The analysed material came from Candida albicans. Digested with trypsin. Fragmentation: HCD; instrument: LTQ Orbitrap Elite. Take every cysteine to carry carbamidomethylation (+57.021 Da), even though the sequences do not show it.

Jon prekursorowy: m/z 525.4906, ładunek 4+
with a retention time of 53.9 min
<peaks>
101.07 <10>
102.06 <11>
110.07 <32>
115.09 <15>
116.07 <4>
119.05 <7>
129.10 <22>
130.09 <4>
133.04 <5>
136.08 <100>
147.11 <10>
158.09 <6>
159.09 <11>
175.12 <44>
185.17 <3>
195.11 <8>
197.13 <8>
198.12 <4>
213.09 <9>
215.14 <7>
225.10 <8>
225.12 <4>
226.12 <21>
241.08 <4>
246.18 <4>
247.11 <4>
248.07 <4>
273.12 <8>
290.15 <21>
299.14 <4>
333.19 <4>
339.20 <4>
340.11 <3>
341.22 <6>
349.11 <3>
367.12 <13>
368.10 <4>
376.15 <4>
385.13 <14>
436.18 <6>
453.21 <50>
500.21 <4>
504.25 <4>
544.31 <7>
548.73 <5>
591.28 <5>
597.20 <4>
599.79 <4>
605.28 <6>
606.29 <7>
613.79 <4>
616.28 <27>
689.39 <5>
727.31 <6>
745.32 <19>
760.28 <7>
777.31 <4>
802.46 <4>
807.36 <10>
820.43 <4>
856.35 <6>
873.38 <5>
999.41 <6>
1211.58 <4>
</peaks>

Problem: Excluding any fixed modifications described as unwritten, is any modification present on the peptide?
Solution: No, none to report.

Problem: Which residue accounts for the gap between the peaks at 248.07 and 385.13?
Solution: The gap equals 137.06 and corresponds to histidine (H), which has a residue mass of 137.06.

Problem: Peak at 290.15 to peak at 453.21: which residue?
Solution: gap=163.06; residue=tyrosine (Y); residue mass=163.06

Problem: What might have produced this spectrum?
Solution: CSHPDYKPQLQEYYDR, 0.99

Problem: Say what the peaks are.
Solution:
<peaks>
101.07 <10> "imm Q"
102.06 <11> "imm E"
110.07 <32> "imm H"
115.09 <15> "none"
116.07 <4> "none"
119.05 <7> "none"
129.10 <22> "none"
130.09 <4> "none"
133.04 <5> "a1"
136.08 <100> "imm Y"
147.11 <10> "none"
158.09 <6> "y1-NH3"
159.09 <11> "none"
175.12 <44> "y1"
185.17 <3> "none"
195.11 <8> "none"
197.13 <8> "none"
198.12 <4> "internal PQ-CO"
213.09 <9> "internal PD"
215.14 <7> "none"
225.10 <8> "internal SH"
225.12 <4> "none"
226.12 <21> "internal PQ"
241.08 <4> "none"
246.18 <4> "none"
247.11 <4> "none"
248.07 <4> "b2"
273.12 <8> "y2-NH3"
290.15 <21> "y2"
299.14 <4> "none"
333.19 <4> "none"
339.20 <4> "internal PQL"
340.11 <3> "none"
341.22 <6> "none"
349.11 <3> "none"
367.12 <13> "b3-H2O"
368.10 <4> "none"
376.15 <4> "internal PDY"
385.13 <14> "b3"
436.18 <6> "y3-NH3"
453.21 <50> "y3"
500.21 <4> "none"
504.25 <4> "internal PDYK"
544.31 <7> "none"
548.73 <5> "b9-NH3²⁺"
591.28 <5> "none"
597.20 <4> "none"
599.79 <4> "none"
605.28 <6> "none"
606.29 <7> "y9²⁺"
613.79 <4> "b10²⁺"
616.28 <27> "y4"
689.39 <5> "none"
727.31 <6> "y5-H2O"
745.32 <19> "y5"
760.28 <7> "b6"
777.31 <4> "none"
802.46 <4> "none"
807.36 <10> "none"
820.43 <4> "none"
856.35 <6> "y6-NH3"
873.38 <5> "y6"
999.41 <6> "none"
1211.58 <4> "y9"
</peaks>

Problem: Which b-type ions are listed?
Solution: b2, b3, b6 and b10.

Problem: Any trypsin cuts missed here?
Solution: There are none.